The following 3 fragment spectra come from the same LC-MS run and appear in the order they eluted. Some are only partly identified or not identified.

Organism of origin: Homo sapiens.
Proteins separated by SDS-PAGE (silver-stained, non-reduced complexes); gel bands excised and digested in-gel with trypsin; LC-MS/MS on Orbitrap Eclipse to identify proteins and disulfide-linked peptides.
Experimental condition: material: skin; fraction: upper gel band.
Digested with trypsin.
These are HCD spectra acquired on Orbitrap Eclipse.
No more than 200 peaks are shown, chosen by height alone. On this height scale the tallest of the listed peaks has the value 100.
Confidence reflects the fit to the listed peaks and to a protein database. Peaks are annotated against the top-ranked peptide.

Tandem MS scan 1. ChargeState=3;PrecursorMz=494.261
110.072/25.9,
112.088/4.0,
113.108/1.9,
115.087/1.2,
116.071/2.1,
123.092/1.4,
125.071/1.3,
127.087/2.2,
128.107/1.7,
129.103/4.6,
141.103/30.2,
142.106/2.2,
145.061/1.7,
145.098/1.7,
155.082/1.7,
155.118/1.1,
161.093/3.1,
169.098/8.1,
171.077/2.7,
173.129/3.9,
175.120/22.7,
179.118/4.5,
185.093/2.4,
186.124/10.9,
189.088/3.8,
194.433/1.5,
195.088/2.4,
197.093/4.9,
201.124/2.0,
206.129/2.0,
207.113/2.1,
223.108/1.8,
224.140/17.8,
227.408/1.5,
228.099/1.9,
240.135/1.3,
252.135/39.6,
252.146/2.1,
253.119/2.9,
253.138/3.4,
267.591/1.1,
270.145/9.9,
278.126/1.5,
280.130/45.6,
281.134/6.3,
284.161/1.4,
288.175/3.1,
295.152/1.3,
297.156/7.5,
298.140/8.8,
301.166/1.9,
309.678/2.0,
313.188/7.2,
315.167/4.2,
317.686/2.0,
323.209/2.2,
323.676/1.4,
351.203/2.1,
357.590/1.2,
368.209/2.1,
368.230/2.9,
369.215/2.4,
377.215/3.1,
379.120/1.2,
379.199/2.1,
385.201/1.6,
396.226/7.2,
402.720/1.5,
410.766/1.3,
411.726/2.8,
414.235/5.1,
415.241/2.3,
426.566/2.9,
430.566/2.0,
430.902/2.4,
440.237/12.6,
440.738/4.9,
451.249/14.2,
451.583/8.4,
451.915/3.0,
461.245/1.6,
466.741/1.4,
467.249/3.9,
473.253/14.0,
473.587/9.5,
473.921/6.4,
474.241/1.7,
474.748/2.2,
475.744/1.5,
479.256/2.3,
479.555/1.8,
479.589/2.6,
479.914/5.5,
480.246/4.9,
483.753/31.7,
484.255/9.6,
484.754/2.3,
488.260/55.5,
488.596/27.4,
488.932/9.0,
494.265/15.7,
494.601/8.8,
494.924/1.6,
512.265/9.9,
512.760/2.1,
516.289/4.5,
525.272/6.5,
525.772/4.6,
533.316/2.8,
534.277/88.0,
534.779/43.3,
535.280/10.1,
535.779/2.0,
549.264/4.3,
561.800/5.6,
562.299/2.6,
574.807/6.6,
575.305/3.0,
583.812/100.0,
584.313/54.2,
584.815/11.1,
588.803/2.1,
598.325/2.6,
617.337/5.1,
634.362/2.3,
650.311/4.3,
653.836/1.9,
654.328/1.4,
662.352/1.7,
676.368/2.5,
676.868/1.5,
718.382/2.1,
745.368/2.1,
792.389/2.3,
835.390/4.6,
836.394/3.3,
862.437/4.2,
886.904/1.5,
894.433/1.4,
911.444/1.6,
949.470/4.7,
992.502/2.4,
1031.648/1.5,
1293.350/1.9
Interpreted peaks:
- 175.120: y1 +R
- 533.316: y4 +TTR
- 634.362: y5 +T
- 317.686: y5++
- 368.209: y6++ +T
- 411.726: y7++ +S
- 440.237: y8++ +G
- 483.753: y9++ +S
- 534.277: y10++ +T
- 583.812: y11++ +V
- 676.368: y12++ +K[Carbamidomethyl]
- 451.249: y12+++
- 315.167: b2 +EK[Carbamidomethyl]
- 414.235: b3 +V
- 653.836: b12++
- 516.289: y4-NH3
- 617.337: y5-NH3
- 718.382: y6-NH3
- 402.720: y7-H2O++
- 862.437: y8-NH3
- 949.470: y9-NH3
- 474.748: y9-H2O++
- 525.272: y10-H2O++
- 574.807: y11-H2O++
- 297.156: b2-H2O
- 298.140: b2-NH3
- 396.226: b3-H2O
- 488.260: p-H2O+++
- 494.265: p+++
- 145.061: int. SG
- 161.093: int. TS-CO
- 171.077: int. TS-H2O
- 173.129: int. VT-CO
- 189.088: int. TS
- 201.124: int. VT
- 112.088: immonium R-NH3
- 415.241: b3 iso1
- 440.738: y8++ iso1
- 451.583: y12+++ iso1
- 451.915: y12+++ iso2
- 484.255: y9++ iso1
- 484.754: y9++ iso2
- 488.596: p-H2O+++ iso1
- 488.932: p-H2O+++ iso2
- 494.601: p+++ iso1
- 525.772: y10-H2O++ iso1
- 534.779: y10++ iso1
- 535.280: y10++ iso2
- 535.779: y10++ iso3
- 575.305: y11-H2O++ iso1
- 584.313: y11++ iso1
- 584.815: y11++ iso2
- 676.868: y12++ iso1
Ranked matches: {"EK[Carbamidomethyl]VTSGSTTTTRR": "more likely than not, 70%"}

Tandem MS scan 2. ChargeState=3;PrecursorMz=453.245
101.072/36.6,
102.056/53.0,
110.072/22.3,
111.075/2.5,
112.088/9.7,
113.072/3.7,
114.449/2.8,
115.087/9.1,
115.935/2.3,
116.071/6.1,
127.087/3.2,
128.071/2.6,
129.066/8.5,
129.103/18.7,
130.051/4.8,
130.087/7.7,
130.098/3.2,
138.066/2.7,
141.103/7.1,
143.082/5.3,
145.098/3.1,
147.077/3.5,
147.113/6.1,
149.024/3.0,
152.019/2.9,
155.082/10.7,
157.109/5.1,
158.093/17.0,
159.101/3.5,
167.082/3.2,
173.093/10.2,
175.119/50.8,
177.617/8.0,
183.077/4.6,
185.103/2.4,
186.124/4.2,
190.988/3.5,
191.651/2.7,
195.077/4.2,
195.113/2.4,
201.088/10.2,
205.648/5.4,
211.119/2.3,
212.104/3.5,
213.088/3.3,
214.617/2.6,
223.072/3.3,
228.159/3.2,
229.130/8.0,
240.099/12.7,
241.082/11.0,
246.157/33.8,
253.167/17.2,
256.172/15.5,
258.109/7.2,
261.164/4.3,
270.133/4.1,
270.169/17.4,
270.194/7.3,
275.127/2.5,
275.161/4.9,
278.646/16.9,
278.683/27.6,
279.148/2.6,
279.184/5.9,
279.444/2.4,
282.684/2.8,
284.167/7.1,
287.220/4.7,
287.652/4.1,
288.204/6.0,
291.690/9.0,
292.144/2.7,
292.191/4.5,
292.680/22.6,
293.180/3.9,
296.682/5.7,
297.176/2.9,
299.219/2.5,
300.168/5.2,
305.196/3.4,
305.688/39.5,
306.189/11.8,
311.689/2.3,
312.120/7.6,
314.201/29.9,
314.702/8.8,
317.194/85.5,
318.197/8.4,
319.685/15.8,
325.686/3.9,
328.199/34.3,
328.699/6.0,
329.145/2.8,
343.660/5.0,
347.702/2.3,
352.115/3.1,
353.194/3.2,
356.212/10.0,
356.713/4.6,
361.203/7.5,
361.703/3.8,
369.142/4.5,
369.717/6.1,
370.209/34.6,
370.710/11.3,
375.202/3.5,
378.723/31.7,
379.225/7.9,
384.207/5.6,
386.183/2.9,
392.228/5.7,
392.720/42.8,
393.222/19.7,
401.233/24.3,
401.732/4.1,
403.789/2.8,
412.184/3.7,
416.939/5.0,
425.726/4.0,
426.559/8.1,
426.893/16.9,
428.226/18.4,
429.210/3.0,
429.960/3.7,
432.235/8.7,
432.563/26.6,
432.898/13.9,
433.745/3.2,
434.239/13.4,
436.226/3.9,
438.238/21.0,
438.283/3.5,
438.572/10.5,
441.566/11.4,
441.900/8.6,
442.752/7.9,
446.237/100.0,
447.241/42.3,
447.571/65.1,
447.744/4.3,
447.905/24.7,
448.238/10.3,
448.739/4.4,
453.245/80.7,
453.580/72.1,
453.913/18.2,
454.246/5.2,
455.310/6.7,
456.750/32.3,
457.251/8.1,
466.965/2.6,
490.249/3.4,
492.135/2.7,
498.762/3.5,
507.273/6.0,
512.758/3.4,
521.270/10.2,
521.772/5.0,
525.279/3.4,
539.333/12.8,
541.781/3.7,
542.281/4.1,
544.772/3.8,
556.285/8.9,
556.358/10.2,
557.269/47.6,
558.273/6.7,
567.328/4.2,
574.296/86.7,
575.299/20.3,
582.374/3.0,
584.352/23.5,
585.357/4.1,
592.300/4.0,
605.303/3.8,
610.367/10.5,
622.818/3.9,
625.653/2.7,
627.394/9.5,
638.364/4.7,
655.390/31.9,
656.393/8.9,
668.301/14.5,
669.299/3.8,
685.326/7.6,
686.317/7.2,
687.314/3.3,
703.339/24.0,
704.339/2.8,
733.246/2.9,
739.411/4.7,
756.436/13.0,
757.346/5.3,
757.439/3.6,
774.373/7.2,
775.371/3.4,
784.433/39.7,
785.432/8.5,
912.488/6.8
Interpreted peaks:
- 175.119: y1 +R
- 246.157: y2 +A
- 317.194: y3 +A
- 159.101: y3++
- 446.237: y4 +E
- 574.296: y5 +Q
- 287.652: y5++
- 703.339: y6 +E
- 774.373: y7 +A
- 544.772: y9++ +K[Carbamidomethyl]E
- 622.818: y10++ +R
- 270.194: b2 +LR
- 455.310: b3 +K[Carbamidomethyl]
- 228.159: b3++
- 584.352: b4 +E
- 292.680: b4++
- 655.390: b5 +A
- 328.199: b5++
- 784.433: b6 +E
- 392.720: b6++
- 912.488: b7 +Q
- 456.750: b7++
- 521.270: b8++ +E
- 157.109: y1-H2O
- 158.093: y1-NH3
- 229.130: y2-NH3
- 300.168: y3-NH3
- 428.226: y4-H2O
- 429.210: y4-NH3
- 214.617: y4-H2O++
- 556.285: y5-H2O
- 557.269: y5-NH3
- 278.646: y5-H2O++
- 685.326: y6-H2O
- 686.317: y6-NH3
- 343.660: y6-NH3++
- 757.346: y7-NH3
- 253.167: b2-NH3
- 127.087: b2-NH3++
- 438.283: b3-NH3
- 567.328: b4-NH3
- 284.167: b4-NH3++
- 638.364: b5-NH3
- 319.685: b5-NH3++
- 384.207: b6-NH3++
- 512.758: b8-NH3++
- 556.358: a4
- 627.394: a5
- 756.436: a6
- 447.571: p-NH3+++
- 453.245: p+++
- 115.087: int. AA-CO
- 143.082: int. AA
- 173.093: int. EA-CO
- 183.077: int. EA-H2O
- 201.088: int. EA
- 240.099: int. EQ-H2O
- 258.109: int. EQ
- 329.145: int. AEQ
- 101.072: immonium Q
- 102.056: immonium E
- 112.088: immonium R-NH3
- 279.148: y5-H2O++ iso1
- 293.180: b4++ iso1
- 318.197: y3 iso1
- 328.699: b5++ iso1
- 393.222: b6++ iso1
- 447.241: y4 iso1
- 447.905: p-NH3+++ iso1
- 448.238: p-NH3+++ iso2
- 453.580: p+++ iso1
- 453.913: p+++ iso2
- 454.246: p+++ iso3
- 457.251: b7++ iso1
- 521.772: b8++ iso1
- 558.273: y5-NH3 iso1
- 575.299: y5 iso1
- 585.357: b4 iso1
- 656.393: b5 iso1
- 687.314: y6-NH3 iso1
- 704.339: y6 iso1
- 757.439: a6 iso1
- 775.371: y7 iso1
- 785.432: b6 iso1
Ranked matches: {"LRK[Carbamidomethyl]EAEQEAAR": "more likely than not, 80%", "[Carbamidomethyl]-LRKEAEQEAAR": "less likely, 5%"}
The site of the modification is ambiguous.

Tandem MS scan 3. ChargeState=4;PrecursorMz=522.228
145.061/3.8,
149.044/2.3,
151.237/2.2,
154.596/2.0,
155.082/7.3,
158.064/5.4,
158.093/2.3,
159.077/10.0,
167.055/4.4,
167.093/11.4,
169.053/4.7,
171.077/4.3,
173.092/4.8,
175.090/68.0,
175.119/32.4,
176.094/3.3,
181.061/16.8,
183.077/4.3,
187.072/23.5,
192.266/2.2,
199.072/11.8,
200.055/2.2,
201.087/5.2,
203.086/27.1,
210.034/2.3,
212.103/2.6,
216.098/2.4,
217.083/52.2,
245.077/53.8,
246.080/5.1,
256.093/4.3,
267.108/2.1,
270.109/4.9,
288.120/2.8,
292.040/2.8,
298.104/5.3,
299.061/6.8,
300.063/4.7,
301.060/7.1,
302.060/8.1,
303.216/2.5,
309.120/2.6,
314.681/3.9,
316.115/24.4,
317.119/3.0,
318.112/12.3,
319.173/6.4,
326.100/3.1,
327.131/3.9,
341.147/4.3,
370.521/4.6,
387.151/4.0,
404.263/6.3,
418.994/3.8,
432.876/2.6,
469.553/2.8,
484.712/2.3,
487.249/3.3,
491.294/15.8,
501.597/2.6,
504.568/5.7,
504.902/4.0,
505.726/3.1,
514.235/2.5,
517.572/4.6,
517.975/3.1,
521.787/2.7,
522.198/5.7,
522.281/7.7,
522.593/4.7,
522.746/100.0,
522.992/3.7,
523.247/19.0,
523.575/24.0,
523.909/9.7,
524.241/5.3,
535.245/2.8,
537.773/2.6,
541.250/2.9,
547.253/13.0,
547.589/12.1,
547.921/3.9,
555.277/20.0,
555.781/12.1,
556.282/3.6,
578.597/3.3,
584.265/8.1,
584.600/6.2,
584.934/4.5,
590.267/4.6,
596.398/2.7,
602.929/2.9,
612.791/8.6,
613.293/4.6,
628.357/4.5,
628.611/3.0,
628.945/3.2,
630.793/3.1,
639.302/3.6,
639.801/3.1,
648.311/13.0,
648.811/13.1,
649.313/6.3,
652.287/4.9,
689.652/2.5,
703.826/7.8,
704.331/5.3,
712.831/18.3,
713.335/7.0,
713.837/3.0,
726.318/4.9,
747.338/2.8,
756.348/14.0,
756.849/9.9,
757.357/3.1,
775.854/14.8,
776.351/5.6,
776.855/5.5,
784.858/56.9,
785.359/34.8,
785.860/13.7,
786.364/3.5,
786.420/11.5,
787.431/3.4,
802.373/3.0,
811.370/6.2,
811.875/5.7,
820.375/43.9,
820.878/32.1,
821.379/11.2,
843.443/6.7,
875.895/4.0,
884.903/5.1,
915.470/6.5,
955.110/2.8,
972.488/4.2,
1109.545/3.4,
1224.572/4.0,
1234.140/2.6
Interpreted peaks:
- 175.119: y1 +R
- 303.216: y2 +K
- 404.263: y3 +T
- 491.294: y4 +S
- 628.357: y5 +H
- 314.681: y5++
- 786.420: y7 +GT
- 915.470: y8 +E
- 1109.545: y9 +H[Carbamidomethyl]
- 555.277: y9++
- 370.521: y9+++
- 1224.572: y10 +D
- 612.791: y10++
- 648.311: y11++ +A
- 712.831: y12++ +E
- 756.348: y13++ +S
- 504.568: y13+++
- 784.858: y14++ +G
- 820.375: y15++ +A
- 547.253: y15+++
- 884.903: y16++ +E
- 590.267: y16+++
- 628.611: y17+++ +D
- 652.287: y18+++ +A
- 203.086: b2 +MA
- 318.112: b3 +D
- 158.093: y1-NH3
- 639.302: y11-H2O++
- 703.826: y12-H2O++
- 747.338: y13-H2O++
- 775.854: y14-H2O++
- 811.370: y15-H2O++
- 875.895: y16-H2O++
- 175.090: a2
- 517.975: p-NH3++++
- 145.061: int. GS
- 159.077: int. GT
- 173.092: int. EA-CO
- 183.077: int. EA-H2O
- 187.072: int. AD
- 199.072: int. SE-H2O
- 201.087: int. EA
- 216.098: int. AGS
- 217.083: int. SE
- 245.077: int. DE
- 270.109: int. SEA-H2O
- 288.120: int. SEA
- 298.104: int. ADE-H2O
- 316.115: int. ADE
- 387.151: int. ADEA
- 176.094: a2 iso1
- 246.080: int. DE iso1
- 317.119: int. ADE iso1
- 504.902: y13+++ iso1
- 547.589: y15+++ iso1
- 547.921: y15+++ iso2
- 555.781: y9++ iso1
- 556.282: y9++ iso2
- 613.293: y10++ iso1
- 628.945: y17+++ iso1
- 639.801: y11-H2O++ iso1
- 648.811: y11++ iso1
- 649.313: y11++ iso2
- 704.331: y12-H2O++ iso1
- 713.335: y12++ iso1
- 713.837: y12++ iso2
- 756.849: y13++ iso1
- 757.357: y13++ iso2
- 776.351: y14-H2O++ iso1
- 776.855: y14-H2O++ iso2
- 785.359: y14++ iso1
- 785.860: y14++ iso2
- 786.364: y14++ iso3
- 787.431: y7 iso1
- 811.875: y15-H2O++ iso1
- 820.878: y15++ iso1
- 821.379: y15++ iso2
Ranked matches: {"MADEAGSEADH[Carbamidomethyl]EGTHSTKR": "about even, 50%", "MADEAGSEADHE[Carbamidomethyl]GTHSTKR": "less likely, 10%"}
The site of the modification is ambiguous.